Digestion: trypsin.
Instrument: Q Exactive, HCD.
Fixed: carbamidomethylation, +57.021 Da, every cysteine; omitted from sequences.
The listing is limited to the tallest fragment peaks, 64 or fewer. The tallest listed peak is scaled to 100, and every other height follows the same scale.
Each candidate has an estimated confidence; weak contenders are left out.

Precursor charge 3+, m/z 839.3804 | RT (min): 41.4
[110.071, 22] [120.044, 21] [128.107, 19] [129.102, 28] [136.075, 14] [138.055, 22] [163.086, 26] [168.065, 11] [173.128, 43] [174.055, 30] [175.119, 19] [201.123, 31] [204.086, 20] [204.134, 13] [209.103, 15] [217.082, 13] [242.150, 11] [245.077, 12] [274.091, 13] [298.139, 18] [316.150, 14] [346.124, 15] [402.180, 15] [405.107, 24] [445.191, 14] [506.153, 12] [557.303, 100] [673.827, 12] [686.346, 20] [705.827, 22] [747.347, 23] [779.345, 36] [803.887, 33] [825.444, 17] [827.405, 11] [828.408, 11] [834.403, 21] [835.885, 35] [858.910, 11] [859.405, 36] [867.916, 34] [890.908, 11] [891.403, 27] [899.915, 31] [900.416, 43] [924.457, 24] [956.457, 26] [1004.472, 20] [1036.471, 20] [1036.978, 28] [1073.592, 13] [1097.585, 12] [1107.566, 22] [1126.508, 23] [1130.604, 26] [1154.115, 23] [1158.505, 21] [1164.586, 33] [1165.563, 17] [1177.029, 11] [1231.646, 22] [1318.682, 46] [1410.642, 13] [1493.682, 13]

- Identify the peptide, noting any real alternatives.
  VTDECIQIM[Oxidation]GGMGFM[Oxidation]KEPGVER
Match confidence: confident, 98%
Alternative assignments: n/a

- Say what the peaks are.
  173.128: a2
175.119: y1
201.123: b2
298.139: b3-H2O
316.150: b3
346.124: internal-TDE
402.180: internal-CIQ
405.107: internal-DEC
445.191: b4
506.153: internal-TDEC
557.303: y5
673.827: y13-CH4SO 2+
686.346: y6
705.827: y13 2+
747.347: y14-CH4SO 2+
779.345: y14 2+
803.887: y15-CH4SO 2+
835.885: y15 2+
867.916: y16-CH4SO 2+
890.908: y16-H2O 2+
891.403: y16-NH3 2+
899.915: y16 2+
900.416: y16 2+ iso1
924.457: y17-CH4SO 2+
956.457: y17 2+
1004.472: y18-CH4SO 2+
1036.471: y18 2+
1036.978: y18 2+ iso1
1126.508: y20-CH4SO 2+
1158.505: y20 2+
1165.563: y10
1410.642: y13
1493.682: y14-CH4SO

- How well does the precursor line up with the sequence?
  The theoretical value, m/z 839.3811, yields a relative error of -0.9 ppm.